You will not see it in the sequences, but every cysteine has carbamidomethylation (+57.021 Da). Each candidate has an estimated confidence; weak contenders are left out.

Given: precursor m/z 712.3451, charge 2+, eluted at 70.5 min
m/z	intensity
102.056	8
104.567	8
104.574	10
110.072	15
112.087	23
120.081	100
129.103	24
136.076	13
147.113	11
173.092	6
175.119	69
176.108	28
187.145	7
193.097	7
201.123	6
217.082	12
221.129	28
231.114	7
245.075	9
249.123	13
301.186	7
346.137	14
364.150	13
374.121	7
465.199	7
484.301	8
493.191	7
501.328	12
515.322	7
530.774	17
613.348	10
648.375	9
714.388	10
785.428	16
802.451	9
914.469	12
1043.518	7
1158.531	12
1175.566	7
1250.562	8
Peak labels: 120.081: imm. F, 175.119: y_1, 221.129: a_2, 112.087: imm. R-NH3, 530.774: y_9++, 785.428: y_7-NH3, 346.137: b_3-H2O, 249.123: b_2, 364.150: b_3, 914.469: y_8-NH3, 1158.531: y_10-NH3, 501.328: y_4, 217.082: int. TD, 714.388: y_6-NH3, 613.348: y_5-NH3, 802.451: y_7, 245.075: int. DE, 102.056: imm. E, 484.301: y_4-NH3, 493.191: b_4, 231.114: b_2-H2O, 465.199: a_4, 374.121: int. DEE, 1043.518: y_9-NH3, 1175.566: y_10, 173.092: int. AT
Matches:
* FTDEEATEAVRR: secure, 99%
PTMs: none
Molecular formula: C59H94N18O23
Error: +1.2 ppm
Intensity explained: 73%
Bond coverage: 6 of 11
From protein: Outer membrane protein assembly factor BamA (bamA, A0ABR4RKG8)
Species: Bordetella bronchiseptica
Observed mass: 1422.676 Da
Order not shown by the fragments: F1-T2, A6-E8, A9-R11

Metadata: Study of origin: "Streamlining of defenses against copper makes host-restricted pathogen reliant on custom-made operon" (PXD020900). Biological source: Bordetella bronchiseptica. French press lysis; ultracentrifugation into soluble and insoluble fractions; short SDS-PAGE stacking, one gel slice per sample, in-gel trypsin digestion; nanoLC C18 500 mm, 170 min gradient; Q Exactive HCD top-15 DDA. Sample details: material: cells; medium: Stainer-Scholte medium. Digest: trypsin. The mass spectrometer was Q Exactive.